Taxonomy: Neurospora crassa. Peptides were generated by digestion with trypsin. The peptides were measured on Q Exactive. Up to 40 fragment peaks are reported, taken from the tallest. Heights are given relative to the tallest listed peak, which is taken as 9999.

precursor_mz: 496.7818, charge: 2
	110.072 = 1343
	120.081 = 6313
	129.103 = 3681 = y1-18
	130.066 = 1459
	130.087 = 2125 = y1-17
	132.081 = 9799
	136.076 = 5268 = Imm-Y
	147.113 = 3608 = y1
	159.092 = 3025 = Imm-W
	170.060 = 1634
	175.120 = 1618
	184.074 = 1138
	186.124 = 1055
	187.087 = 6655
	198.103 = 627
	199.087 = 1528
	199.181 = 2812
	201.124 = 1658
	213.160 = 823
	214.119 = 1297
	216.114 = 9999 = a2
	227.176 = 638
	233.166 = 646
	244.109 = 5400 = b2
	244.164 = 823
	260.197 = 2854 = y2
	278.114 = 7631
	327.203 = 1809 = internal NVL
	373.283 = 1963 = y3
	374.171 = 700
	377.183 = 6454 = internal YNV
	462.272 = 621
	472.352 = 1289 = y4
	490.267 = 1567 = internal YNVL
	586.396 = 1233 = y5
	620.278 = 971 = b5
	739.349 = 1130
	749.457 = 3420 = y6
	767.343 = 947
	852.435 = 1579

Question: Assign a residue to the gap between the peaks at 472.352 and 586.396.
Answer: Observed difference: 114.044. Matching residue: asparagine (N). Residue mass: 114.043.

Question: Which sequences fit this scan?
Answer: GWYNVLLK
Est. probability: 0.99

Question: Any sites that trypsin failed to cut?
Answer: Zero missed sites.

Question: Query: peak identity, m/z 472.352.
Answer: What appears at m/z 472.352 is y4, namely the last 4 residues (VLLK), charge 1+.

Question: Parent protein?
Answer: Exosome complex exonuclease Rrp6 (NCU02256, Q7S5A8), residues 440 to 447.

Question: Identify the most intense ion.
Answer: m/z 216.114 represents a2, namely the first 2 residues (GW), charge 1+, minus CO.